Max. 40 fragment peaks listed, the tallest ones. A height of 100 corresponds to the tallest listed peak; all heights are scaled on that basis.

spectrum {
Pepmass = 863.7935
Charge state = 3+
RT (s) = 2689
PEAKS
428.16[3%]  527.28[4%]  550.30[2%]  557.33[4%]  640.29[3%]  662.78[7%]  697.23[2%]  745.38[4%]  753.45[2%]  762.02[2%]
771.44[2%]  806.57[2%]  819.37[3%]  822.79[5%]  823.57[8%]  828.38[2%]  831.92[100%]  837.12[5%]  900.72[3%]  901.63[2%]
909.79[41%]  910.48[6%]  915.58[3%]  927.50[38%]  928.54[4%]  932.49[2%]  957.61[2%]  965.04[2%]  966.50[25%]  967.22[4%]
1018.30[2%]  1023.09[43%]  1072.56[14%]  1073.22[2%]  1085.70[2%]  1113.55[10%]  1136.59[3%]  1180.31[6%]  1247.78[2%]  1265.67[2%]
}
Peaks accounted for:
ion	m/z
y6	745.38
y8 +AV	915.58
y10 +PT	1113.55
y10^2+	557.33
y12^2+ +PN	662.78
y16^2+	831.92
y17^2+ +R	909.79
y18^2+ +L	966.50
y19^2+ +I	1023.09
y20^2+ +V	1072.56
y21^2+ +Q	1136.59
y22^2+ +S	1180.31
b7	771.44
b8 +R	927.50
b12	1265.67
b4-18	428.16
b5-18	527.28
b6-18	640.29
b7-18	753.45
b8 isotope	928.54
Suggested sequence: ETSQVILRPGPSPNPTAVQNENLK, probability 90%
PTMs: none | Calculated mass: 2588.3558 Da | Precursor mass error: +1.1 ppm | Share of listed intensity explained: 84% | Bonds covered: 11 of 23 | Order not shown by the fragments: E1-T2, P9-S12, P13-N14, P15-T16, A17-V18, Q19-K24

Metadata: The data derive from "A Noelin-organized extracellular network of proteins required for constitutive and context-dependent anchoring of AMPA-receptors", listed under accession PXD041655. Species listed for the study: Mus musculus and Rattus norvegicus. Sample conditions: method: Orbitrap Elite, nanoLC-MS/MS, CID top-10, positive; genotype: Noelin-1 knockout; treatment: affinity purification with anti-Noelin-1 serum. The enzyme used for digestion was trypsin. How were the ions fragmented? By CID. Expect fragment mass errors of up to 0.5 m/z.